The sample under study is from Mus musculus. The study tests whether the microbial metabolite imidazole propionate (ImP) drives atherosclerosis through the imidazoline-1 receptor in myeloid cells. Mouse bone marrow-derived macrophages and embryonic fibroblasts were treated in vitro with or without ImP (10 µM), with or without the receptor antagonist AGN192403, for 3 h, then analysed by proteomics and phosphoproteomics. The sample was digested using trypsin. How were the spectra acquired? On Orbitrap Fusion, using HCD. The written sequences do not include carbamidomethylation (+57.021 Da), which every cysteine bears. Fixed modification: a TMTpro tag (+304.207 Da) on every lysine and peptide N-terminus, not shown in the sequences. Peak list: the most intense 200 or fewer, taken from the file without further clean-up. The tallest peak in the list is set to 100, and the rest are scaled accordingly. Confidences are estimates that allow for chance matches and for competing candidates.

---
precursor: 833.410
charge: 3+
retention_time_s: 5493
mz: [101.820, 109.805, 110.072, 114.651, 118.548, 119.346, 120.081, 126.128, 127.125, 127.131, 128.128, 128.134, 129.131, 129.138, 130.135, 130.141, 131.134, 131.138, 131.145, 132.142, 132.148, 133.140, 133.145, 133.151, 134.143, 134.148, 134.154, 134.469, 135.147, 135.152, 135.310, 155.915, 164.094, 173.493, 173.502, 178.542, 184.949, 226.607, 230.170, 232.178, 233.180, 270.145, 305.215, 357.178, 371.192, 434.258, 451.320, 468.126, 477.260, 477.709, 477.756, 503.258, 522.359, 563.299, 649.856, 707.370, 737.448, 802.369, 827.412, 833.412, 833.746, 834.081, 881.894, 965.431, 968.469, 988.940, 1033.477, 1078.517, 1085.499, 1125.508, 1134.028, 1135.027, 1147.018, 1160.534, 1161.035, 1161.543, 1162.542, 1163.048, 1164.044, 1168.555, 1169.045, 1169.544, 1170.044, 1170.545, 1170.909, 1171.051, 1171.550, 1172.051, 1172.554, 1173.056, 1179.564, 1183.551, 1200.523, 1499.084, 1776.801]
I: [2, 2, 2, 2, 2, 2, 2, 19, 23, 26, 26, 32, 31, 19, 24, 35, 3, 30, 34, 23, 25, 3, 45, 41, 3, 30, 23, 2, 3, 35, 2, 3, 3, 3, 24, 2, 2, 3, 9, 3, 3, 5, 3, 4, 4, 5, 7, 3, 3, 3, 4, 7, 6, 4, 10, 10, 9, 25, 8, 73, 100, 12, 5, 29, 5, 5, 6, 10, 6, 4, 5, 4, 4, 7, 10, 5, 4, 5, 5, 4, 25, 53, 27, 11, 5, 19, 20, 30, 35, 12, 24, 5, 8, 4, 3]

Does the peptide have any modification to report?
No modifications to list.

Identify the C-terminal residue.
K (lysine).

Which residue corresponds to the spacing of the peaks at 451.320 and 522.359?
The gap amounts to 71.039; the matching residue is alanine (A) at residue mass 71.037.

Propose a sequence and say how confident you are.
EETYEEDREFESQAK
Chance of being right: 99%
Not ruled out: none

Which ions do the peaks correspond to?
120.081: F immonium; 126.128: tag reporter; 127.125: tag reporter; 127.131: tag reporter; 128.128: tag reporter; 128.134: tag reporter; 129.131: tag reporter; 129.138: tag reporter; 130.135: tag reporter; 130.141: tag reporter; 131.134: tag reporter; 131.138: tag reporter; 131.145: tag reporter; 132.142: tag reporter; 132.148: tag reporter; 133.140: tag reporter; 133.145: tag reporter; 133.151: tag reporter; 134.143: tag reporter; 134.148: tag reporter; 134.154: tag reporter; 135.147: tag reporter; 135.152: tag reporter; 305.215: tag ion; 434.258: b1; 451.320: y1; 522.359: y2; 563.299: b2; 649.856: y8(2+); 707.370: y9(2+); 737.448: y4; 827.412: b4; 833.412: precursor(3+); 833.746: precursor(3+) 13C; 834.081: precursor(3+) 13C2; 968.469: y13(2+); 988.940: b13(2+); 1085.499: b6; 1200.523: b7

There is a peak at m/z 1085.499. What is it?
Assignment for m/z 1085.499: b6, i.e. the first 6 residues (EETYEE), charge 1+.

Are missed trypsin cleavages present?
1, namely after R8.

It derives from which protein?
Heterogeneous nuclear ribonucleoprotein L-like (Hnrnpll, Q921F4), residues 11 to 25.